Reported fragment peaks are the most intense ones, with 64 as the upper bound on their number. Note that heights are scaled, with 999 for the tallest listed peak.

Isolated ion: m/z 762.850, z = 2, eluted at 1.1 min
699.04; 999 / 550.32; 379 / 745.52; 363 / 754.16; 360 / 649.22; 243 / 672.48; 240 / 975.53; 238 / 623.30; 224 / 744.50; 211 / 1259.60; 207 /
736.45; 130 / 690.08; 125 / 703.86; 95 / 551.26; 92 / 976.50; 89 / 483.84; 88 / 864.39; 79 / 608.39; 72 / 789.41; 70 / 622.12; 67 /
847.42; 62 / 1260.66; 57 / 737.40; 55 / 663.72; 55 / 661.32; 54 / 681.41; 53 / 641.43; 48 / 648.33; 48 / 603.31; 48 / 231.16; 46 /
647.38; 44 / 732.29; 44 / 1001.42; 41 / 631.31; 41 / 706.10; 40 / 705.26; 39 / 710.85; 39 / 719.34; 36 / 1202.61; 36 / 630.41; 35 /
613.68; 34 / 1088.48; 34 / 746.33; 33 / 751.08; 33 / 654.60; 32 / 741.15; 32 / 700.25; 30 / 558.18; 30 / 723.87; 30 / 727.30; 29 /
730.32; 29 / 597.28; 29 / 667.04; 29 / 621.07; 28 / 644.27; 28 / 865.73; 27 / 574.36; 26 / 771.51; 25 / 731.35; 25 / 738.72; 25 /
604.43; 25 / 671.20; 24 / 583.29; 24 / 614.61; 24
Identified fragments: y4 = 550.32, y6 = 736.45, y7 = 864.39, y8 = 1001.42, y9 = 1088.48, y10 = 1202.61, y11 = 1259.60, y11²⁺ = 630.41, y12²⁺ = 699.04, b7 = 789.41, b9 = 975.53, b12²⁺ = 672.48, y6-NH3 = 719.34, y7-NH3 = 847.42, y12-H2O²⁺ = 690.08, b6-NH3 = 644.27, b7-H2O = 771.51, prec-H2O²⁺ = 754.16, y4 iso1 = 551.26, y6 iso1 = 737.40, b9 iso1 = 976.50, y11 iso1 = 1260.66
Best match: KHGNSHQGEPRDY 99%
Calculated mass: 1523.6866 Da
Bonds covered: 9 of 12
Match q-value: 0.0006
Protein match: Keratin, type I cytoskeletal 10 (KRT10, P13645)
Protein positions: 184-196
Species: Homo sapiens
Precursor neutral mass: 1523.685 Da
Specificity: one end was not made by the enzyme

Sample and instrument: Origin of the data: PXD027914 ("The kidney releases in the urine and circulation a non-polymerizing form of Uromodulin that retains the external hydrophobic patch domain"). The sample was prepared from Homo sapiens. The proteins were cleaved with chymotrypsin. Fragmentation used: CID. Fragment m/z values are accurate only to about 0.5.